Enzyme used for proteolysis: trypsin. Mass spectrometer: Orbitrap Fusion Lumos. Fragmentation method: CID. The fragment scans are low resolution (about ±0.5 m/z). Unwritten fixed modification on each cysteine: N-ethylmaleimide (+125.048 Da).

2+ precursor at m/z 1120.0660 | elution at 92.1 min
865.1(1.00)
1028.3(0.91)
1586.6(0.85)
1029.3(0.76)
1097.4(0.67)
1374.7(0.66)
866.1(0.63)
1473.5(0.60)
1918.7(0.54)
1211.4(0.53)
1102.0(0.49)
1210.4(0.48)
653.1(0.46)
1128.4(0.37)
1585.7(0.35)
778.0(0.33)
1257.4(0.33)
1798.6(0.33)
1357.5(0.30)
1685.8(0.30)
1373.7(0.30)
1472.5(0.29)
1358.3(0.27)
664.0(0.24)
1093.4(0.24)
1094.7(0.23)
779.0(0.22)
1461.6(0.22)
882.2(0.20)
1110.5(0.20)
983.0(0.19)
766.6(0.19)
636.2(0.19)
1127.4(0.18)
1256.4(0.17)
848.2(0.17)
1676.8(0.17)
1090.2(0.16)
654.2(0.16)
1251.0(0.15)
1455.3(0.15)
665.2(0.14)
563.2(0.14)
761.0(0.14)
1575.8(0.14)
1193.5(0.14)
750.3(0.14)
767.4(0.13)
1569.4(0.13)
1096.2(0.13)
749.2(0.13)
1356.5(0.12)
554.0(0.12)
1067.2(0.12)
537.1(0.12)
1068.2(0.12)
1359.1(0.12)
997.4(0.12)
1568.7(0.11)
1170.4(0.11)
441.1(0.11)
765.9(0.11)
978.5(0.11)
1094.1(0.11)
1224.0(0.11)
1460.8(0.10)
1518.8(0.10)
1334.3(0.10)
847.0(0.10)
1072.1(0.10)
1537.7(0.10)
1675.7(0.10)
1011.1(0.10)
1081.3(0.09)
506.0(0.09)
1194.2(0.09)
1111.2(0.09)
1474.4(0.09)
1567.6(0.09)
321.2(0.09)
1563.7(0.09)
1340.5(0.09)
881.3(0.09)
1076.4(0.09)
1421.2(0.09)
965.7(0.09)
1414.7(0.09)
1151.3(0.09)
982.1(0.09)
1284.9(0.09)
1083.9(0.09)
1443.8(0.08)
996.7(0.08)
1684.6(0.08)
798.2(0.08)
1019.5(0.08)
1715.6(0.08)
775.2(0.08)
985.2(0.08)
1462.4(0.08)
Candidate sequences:
#1 DVNILVLDTEVYSNTGGQSSK 0.90
Chemical formula: C95H155N25O37
Monoisotopic mass: 2238.1016 Da
Share of listed intensity explained: 46%
Bond coverage: 13 of 20
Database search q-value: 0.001
Measured neutral mass: 2238.117 Da
Residues the ladder does not order: D1-L5, G17-Q18, S19-K21
Identified fragments:
- 321.2: y3
- 506.0: y5
- 563.2: y6
- 664.0: y7
- 778.0: y8
- 865.1: y9
- 1028.3: y10
- 1127.4: y11
- 1256.4: y12
- 1357.5: y13
- 1472.5: y14
- 1585.7: y15
- 1684.6: y16
- 882.2: b8
- 1211.4: b11
- 1374.7: b12
- 1461.6: b13
- 1575.8: b14
- 1676.8: b15
- 1918.7: b18
- 848.2: y9-NH3
- 1340.5: y13-NH3
- 1567.6: y15-H2O
- 537.1: b5-H2O
- 636.2: b6-H2O
- 749.2: b7-H2O
- 750.3: b7-NH3
- 1193.5: b11-H2O
- 1356.5: b12-H2O
- 1715.6: b16-H2O
- 1111.2: precursor-H2O^2
- 866.1: y9 isotope
- 1029.3: y10 isotope
- 1358.3: y13 isotope
- 1462.4: b13 isotope